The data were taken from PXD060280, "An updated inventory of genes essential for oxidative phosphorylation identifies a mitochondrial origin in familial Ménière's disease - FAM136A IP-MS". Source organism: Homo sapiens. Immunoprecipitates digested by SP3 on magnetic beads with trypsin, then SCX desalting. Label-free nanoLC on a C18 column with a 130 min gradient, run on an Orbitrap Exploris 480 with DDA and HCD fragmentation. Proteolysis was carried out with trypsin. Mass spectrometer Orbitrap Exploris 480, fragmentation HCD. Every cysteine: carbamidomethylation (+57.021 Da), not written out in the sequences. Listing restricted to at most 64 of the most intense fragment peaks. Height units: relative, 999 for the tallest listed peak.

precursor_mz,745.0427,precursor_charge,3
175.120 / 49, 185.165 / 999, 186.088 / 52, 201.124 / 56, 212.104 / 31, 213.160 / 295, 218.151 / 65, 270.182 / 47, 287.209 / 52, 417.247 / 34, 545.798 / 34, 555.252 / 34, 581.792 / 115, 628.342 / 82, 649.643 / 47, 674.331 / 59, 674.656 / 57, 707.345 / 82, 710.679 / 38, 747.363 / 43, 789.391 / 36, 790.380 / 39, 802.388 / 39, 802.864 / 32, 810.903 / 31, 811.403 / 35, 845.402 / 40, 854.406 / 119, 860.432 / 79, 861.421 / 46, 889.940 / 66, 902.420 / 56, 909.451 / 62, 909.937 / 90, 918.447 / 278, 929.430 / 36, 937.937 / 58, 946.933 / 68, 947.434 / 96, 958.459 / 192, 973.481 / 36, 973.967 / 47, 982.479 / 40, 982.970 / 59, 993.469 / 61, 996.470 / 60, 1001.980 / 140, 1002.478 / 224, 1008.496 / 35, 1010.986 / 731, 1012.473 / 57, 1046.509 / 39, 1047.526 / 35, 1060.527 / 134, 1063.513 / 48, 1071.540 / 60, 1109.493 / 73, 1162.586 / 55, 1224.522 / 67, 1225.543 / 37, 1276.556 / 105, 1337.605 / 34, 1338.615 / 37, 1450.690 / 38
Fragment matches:
- 185.17: a2
- 186.09: int GQ
- 201.12: y2-NH3
- 212.10: int PN
- 213.16: b2
- 218.15: y2
- 270.18: b3
- 417.25: y4
- 674.33: y21^3
- 747.36: y8
- 802.39: y16-NH3^2
- 810.90: y16^2
- 811.40: y16^2+i
- 845.40: y17-H2O^2
- 854.41: y17^2
- 861.42: y9
- 889.94: y18^2
- 909.45: y19-H2O^2
- 909.94: y19-NH3^2
- 918.45: y19^2
- 958.46: y10
- 973.48: y20-H2O^2
- 973.97: y20-NH3^2
- 982.48: y20^2
- 1001.98: y21-H2O^2
- 1002.48: y21-NH3^2
- 1010.99: y21^2
- 1060.53: y22^2
- 1071.54: y11
- 1162.59: b12
- 1224.52: y12
- 1337.61: y13
- 1338.62: y13+i
- 1450.69: y14
Putative peptide: LVGQGASAVLLDLPNSGGEAQAK + a calcium ion in place of two protons (+37.947 Da) (site open), probability 90%
Protein match: 3-hydroxyacyl-CoA dehydrogenase type-2 (HSD17B10, Q99714)
Location: 30-52